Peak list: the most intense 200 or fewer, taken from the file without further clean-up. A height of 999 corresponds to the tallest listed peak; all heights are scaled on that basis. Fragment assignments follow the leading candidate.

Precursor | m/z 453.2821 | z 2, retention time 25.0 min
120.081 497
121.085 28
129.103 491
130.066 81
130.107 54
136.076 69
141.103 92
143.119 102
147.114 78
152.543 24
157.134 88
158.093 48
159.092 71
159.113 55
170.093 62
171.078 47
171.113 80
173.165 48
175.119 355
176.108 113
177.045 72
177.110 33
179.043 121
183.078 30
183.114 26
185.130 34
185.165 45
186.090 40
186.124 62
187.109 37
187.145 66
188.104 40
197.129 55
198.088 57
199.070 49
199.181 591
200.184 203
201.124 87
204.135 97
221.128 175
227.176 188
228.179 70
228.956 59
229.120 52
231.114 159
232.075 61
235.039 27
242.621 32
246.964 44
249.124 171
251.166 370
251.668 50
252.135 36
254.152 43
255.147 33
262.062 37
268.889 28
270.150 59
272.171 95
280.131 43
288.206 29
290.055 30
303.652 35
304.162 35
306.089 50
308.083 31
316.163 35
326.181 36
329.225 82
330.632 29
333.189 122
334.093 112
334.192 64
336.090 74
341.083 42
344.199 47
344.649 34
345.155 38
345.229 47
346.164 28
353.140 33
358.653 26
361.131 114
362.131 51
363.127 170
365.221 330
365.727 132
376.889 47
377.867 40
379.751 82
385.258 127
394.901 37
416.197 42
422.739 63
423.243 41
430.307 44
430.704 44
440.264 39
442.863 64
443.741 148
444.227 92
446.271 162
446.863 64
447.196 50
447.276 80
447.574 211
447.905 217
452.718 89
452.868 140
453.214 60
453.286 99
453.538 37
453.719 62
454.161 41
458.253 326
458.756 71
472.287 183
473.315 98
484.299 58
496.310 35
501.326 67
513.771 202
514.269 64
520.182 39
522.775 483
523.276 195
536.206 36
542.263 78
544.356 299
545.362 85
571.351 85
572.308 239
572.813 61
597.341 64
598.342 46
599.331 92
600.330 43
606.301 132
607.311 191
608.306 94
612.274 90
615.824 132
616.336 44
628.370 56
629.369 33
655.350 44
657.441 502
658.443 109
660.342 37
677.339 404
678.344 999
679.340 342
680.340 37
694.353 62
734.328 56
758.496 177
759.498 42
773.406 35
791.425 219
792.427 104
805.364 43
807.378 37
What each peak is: {"175.119": "y1", "288.206": "y2", "473.315": "y3", "544.356": "y4", "657.441": "y5", "329.225": "y5 2+", "758.496": "y6", "379.751": "y6 2+", "249.124": "b2", "158.093": "y1-NH3", "231.114": "b2-H2O", "344.199": "b3-H2O", "221.128": "a2", "120.081": "Imm-F", "121.085": "Imm-F M+1", "545.362": "y4 M+1", "658.443": "y5 M+1", "759.498": "y6 M+1"}
ID: FTLAK[Carbamidomethyl]IR (possible)
Neutral mass: 904.550 Da

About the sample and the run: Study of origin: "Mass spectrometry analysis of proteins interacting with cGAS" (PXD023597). The sample was obtained from Homo sapiens. Cell lysates immunoprecipitated with S-protein agarose; eluates separated by SDS-PAGE, whole lane cut into 2-mm slices, trypsin-digested, analysed by LC-MS/MS on an Orbitrap Elite; searched with Proteome Discoverer 2.3 against human UniProt. Sample conditions: strain: HEK293A; material: cell lysate immunoprecipitate; extract: S-protein agarose pull-down, SDS-PAGE gel slices, trypsin digest. The digestion used trypsin. Setup: LTQ Orbitrap Elite, HCD.